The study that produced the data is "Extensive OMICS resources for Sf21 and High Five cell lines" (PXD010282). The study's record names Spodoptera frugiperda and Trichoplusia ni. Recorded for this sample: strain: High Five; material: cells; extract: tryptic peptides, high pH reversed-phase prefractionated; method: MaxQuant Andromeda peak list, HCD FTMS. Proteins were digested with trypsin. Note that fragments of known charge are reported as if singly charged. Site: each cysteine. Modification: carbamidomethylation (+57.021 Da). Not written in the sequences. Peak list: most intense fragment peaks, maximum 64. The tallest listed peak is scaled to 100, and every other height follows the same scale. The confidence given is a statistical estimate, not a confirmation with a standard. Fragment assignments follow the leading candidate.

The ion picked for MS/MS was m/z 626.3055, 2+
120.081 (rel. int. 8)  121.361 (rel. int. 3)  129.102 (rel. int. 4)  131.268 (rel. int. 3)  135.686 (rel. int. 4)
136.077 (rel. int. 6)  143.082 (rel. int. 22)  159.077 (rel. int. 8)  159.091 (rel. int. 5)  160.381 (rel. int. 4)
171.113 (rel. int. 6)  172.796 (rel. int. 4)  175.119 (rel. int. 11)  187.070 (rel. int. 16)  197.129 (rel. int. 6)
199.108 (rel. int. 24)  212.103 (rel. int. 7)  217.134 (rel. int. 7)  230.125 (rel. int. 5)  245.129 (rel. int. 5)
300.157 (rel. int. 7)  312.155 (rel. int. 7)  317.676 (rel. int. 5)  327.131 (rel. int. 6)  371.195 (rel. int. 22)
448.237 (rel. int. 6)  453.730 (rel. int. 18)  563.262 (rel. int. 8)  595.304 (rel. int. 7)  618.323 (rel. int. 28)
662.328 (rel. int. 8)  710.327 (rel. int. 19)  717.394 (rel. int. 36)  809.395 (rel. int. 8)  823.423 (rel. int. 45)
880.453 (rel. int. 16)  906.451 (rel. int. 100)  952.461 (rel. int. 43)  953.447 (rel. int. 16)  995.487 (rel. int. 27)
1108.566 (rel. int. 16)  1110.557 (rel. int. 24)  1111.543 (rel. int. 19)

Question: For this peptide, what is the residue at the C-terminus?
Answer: Arginine, R.

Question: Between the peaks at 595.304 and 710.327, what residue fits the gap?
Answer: With a residue mass of 115.027, aspartate (D) matches the gap of 115.023.

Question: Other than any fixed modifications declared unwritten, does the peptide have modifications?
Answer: No modifications to list.

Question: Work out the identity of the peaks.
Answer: 120.081 (imm F) | 159.077 (a2) | 175.119 (y1) | 187.070 (b2) | 300.157 (b3) | 595.304 (y4) | 710.327 (y5) | 823.423 (y6) | 952.461 (y7)

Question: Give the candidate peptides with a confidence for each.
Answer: DAIELDCLFR (high, 99%)

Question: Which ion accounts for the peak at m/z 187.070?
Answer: m/z 187.070 is b2: the first 2 residues (DA), charge 1+.